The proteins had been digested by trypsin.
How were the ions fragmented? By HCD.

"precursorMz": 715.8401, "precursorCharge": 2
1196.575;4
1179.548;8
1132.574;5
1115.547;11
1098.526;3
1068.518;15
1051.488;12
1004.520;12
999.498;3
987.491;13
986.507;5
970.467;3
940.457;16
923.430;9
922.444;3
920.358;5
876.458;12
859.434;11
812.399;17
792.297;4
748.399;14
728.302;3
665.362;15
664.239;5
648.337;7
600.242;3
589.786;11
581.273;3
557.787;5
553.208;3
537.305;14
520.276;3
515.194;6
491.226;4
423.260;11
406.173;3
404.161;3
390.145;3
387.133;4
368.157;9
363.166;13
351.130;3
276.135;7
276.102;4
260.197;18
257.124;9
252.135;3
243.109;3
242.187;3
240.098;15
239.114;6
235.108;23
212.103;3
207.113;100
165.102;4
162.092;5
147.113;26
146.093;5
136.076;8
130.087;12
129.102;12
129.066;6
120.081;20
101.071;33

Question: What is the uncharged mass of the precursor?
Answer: 1429.666 Da. Working: subtract the proton mass 1.00728 from the m/z, then multiply by 2.

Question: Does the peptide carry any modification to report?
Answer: Reportable modification: yes; oxidation on M6.

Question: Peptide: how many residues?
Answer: It has 11 residues.

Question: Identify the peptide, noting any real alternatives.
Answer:
1. SFQQQM[+15.9949]QNYLK (confidence 99%)

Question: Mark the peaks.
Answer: 147.113: y1, 260.197: y2, 423.260: y3, 537.305: y4, 665.362: y5, 812.399: y6, 940.457: y7, 1068.518: y8, 1196.575: y9, 235.108: b2, 363.166: b3, 491.226: b4, 129.102: y1-H2O, 130.087: y1-NH3, 242.187: y2-H2O, 520.276: y4-NH3, 648.337: y5-NH3, 748.399: y6-CH4SO, 876.458: y7-CH4SO, 923.430: y7-NH3, 1004.520: y8-CH4SO, 1051.488: y8-NH3, 1132.574: y9-CH4SO, 1179.548: y9-NH3, 207.113: a2, 243.109: QN internal, 257.124: QQ internal, 276.102: QM[+15.9949] internal, 276.135: FQ internal, 390.145: M[+15.9949]QN internal, 404.161: QQM[+15.9949] internal, 406.173: QNY internal, 553.208: M[+15.9949]QNY internal, 101.071: Q immonium, 120.081: F immonium, 136.076: Y immonium

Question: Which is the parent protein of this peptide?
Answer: CD63 antigen (Cd63, P41731), residues 118 to 128.